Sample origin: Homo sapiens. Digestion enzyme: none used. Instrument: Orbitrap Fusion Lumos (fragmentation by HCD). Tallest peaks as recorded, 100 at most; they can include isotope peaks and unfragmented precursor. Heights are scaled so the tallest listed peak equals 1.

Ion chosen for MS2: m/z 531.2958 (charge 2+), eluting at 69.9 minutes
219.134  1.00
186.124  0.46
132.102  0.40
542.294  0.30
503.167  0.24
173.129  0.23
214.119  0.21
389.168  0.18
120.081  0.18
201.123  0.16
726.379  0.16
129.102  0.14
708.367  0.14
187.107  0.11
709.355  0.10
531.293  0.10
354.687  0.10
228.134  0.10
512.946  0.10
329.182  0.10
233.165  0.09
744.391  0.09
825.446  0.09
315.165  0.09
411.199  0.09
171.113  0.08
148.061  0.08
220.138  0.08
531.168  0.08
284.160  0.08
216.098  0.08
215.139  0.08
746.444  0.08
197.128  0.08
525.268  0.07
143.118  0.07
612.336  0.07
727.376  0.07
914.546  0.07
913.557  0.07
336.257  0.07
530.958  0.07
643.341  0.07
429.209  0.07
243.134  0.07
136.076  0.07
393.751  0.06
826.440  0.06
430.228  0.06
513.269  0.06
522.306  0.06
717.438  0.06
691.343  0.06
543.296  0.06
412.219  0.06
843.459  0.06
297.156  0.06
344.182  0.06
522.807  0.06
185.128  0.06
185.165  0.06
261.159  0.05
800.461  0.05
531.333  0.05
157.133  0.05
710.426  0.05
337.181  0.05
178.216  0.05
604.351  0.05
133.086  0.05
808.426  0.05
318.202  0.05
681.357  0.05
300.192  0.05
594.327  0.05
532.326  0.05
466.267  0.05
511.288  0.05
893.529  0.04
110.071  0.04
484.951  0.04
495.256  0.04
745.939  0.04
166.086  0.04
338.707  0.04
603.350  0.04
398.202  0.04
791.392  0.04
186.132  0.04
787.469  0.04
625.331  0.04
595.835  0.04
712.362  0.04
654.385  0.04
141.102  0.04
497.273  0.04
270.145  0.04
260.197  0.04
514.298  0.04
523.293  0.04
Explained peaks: y1 132.102; y2 219.134; y3 318.202; b2 214.119; b3 315.165; b4 429.209; b5 542.294; b6 643.341; b7 744.391; b8 843.459; y2-H2O 201.123; y3-H2O 300.192; b3-H2O 297.156; b4-H2O 411.199; b5-NH3 525.268; b6-H2O 625.331; b7-H2O 726.379; b8-H2O 825.446; a2 186.124; a5 514.298; precursor 2+ 531.293; VS internal 187.107; IT-H2O internal 197.128; IT internal 215.139; TN internal 216.098; NI internal 228.134; TNI internal 329.182; TNIT internal 430.228; y2 M+1 220.138; b5 M+1 543.296; b7-H2O M+1 727.376
Proposed sequence: NVTNITTVSL
ID confidence: confident, 99%
Modified residues: none
Theoretical neutral mass: 1060.5764 Da
Precursor mass error: +0.6 ppm
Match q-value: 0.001
Organism: Homo sapiens
Order not fixed by the main ion series: N1-V2